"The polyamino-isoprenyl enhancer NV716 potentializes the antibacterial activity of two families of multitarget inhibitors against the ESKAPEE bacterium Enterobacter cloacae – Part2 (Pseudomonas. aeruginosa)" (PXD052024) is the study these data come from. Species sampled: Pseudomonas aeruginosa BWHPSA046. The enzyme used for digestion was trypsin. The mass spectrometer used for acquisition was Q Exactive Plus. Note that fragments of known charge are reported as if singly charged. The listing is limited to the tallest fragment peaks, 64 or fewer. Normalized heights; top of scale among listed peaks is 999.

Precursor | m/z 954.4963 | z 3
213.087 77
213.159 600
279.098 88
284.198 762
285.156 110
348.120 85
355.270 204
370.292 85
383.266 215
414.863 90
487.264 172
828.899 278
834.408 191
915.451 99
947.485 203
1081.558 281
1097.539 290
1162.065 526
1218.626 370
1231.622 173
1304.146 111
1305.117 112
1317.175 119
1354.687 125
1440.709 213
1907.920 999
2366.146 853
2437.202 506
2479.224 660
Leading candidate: none found
Observed mass: 2860.467 Da